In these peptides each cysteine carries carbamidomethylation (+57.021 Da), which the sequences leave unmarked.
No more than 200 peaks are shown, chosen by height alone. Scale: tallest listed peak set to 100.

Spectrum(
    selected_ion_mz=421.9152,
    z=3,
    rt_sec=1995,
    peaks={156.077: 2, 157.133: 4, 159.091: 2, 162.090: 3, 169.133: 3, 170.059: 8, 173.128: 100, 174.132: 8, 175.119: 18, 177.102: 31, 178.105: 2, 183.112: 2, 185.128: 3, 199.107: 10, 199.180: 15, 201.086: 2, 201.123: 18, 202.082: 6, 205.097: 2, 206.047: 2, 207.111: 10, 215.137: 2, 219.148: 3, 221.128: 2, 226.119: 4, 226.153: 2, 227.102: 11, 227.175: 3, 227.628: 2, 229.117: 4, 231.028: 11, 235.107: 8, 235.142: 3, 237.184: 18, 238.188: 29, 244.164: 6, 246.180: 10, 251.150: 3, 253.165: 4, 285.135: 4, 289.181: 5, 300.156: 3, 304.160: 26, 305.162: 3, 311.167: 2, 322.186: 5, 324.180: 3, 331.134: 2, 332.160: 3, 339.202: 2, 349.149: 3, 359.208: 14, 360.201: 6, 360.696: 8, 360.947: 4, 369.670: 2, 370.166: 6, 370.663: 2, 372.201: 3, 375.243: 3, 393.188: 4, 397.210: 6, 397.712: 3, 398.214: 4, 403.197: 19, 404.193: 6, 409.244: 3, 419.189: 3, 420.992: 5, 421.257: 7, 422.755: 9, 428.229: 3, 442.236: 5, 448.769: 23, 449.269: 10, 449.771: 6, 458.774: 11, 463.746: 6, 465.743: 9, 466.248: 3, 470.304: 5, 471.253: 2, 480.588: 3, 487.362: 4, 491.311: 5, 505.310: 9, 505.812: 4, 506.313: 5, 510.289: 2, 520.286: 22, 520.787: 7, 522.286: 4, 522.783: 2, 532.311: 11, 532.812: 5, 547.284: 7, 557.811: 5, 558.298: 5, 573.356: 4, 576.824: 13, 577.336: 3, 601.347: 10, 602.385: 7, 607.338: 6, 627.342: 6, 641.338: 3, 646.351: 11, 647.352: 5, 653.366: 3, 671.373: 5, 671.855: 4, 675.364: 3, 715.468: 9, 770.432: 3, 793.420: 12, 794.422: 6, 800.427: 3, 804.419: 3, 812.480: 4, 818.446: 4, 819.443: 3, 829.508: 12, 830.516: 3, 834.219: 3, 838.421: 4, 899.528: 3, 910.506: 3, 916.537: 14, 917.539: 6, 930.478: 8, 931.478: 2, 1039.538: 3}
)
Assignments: y2 +VK at 246.180, y4 +KI at 487.362, y5 +D at 602.385, y6 +L at 715.468, y7 +N at 829.508, y8 +S at 916.537, y8++ at 458.774, y9++ +F at 532.311, b2 +SL at 201.123, y7-NH3 at 812.480, y8-NH3 at 899.528, b2-H2O at 183.112, a2 at 173.128, int FSN at 349.149, int NLDK at 471.253, a2 M+1 at 174.132, y9++ M+1 at 532.812, y7 M+1 at 830.516, y8 M+1 at 917.539
Peptide matches:
* SLFSNLDKIVK [0.99]
Elemental formula: C58H98N14O17 | Calculated monoisotopic mass: 1262.7234 Da | Share of listed intensity explained: 25% | Measured neutral mass: 1262.724 Da | Stretches of unproven order: S1-L2, K8-I9, V10-K11

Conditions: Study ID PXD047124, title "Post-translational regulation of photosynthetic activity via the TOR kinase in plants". Sample origin: Nicotiana benthamiana. Recorded for this sample: material: leaf; treatment: vehicle (DMSO). The digestion used trypsin. Mass spectrometer: Q Exactive. Fragmentation method: HCD.